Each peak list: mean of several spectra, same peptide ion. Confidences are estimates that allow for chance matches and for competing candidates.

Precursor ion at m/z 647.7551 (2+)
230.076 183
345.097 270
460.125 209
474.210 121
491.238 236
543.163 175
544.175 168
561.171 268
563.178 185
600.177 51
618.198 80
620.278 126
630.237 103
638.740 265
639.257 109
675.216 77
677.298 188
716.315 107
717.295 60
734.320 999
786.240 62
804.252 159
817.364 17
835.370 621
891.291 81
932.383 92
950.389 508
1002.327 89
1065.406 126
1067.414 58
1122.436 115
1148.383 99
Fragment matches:
m/z 230.08: b3
m/z 345.10: b4
m/z 460.13: b5
m/z 474.21: y4-NH3
m/z 491.24: y4
m/z 543.16: b6-H2O
m/z 561.17: b6
m/z 600.18: b7-H2O
m/z 618.20: b7
m/z 620.28: y5
m/z 638.74: precursor-H2O 2+
m/z 675.22: b8
m/z 677.30: y6
m/z 716.32: y7-H2O
m/z 717.30: y7-NH3
m/z 734.32: y7
m/z 786.24: b9-H2O
m/z 804.25: b9
m/z 817.36: y8-H2O
m/z 835.37: y8
m/z 891.29: b10
m/z 932.38: y9-H2O
m/z 950.39: y9
m/z 1002.33: b11-H2O
m/z 1065.41: y10
m/z 1122.44: y11
m/z 1148.38: b12
Best match: DGGDDTGGESEQK
Confidence: high, 99%
Lower-ranked matches: -
Theoretical neutral mass: 1293.4957 Da

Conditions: Sample species: Zea mays. Fragmentation type: CID.